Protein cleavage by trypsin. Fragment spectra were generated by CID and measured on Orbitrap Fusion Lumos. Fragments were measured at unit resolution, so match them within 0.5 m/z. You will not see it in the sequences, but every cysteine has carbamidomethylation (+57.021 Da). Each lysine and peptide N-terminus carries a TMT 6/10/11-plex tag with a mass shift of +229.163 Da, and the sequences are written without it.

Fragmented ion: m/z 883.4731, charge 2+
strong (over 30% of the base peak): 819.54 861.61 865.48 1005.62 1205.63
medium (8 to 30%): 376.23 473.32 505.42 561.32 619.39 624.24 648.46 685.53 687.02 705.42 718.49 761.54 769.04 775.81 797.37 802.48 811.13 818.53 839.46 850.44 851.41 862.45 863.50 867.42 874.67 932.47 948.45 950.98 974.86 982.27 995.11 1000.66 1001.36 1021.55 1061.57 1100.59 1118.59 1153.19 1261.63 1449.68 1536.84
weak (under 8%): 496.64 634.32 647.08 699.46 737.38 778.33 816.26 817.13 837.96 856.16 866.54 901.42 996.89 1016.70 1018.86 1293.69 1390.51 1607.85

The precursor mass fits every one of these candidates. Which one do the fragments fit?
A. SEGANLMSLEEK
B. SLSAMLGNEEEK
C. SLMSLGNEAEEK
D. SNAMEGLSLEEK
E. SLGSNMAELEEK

The peptide is SLMSLGNEAEEK (C). Count of matched b and y ions: 7 for A, 6 for B, 17 for C, 8 for D and 7 for E.

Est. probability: 99%
Peaks accounted for: 1005.62 (y7) | 1205.63 (y9) | 818.53 (b6) | 705.42 (y4) | 1261.63 (b10) | 761.54 (b5) | 561.32 (b3) | 648.46 (b4) | 874.67 (precursor-H2O++) | 505.42 (y2) | 1061.57 (b8) | 376.23 (y1) | 932.47 (b7) | 1118.59 (y8) | 948.45 (y6) | 1449.68 (y11) | 1100.59 (y8-H2O) | 634.32 (y3)